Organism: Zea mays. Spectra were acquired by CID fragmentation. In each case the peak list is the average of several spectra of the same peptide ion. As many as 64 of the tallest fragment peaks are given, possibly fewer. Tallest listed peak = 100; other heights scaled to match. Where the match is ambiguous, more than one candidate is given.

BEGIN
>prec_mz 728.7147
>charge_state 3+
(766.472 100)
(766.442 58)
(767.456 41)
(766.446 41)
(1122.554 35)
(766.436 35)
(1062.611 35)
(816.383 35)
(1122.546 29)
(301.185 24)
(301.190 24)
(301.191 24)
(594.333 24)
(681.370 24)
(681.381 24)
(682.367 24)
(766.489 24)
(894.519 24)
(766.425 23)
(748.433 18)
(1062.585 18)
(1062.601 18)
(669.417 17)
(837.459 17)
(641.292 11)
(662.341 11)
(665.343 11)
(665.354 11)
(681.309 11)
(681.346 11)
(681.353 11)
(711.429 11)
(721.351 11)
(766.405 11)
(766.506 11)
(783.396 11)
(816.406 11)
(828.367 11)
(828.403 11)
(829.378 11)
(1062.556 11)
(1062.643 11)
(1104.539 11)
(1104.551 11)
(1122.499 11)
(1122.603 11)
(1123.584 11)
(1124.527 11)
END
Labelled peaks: {"301.19": "y3+ +PGK", "669.42": "y7+", "766.45": "y8+ +P", "837.46": "y9+ +A", "894.52": "y10+ +G", "1062.60": "y12+ +PA", "681.35": "b8+", "1122.55": "b13+", "748.43": "y8-H2O+", "1104.54": "b13-H2O+"}
Assignment: APTATAPAPGSAEPAGAPPAVTPGK (strong, 90%)
Chemical formula: C96H154N26O32; Calculated mass: 2183.1222 Da; Intensity explained: 21%; Cleavages seen: 7 of 24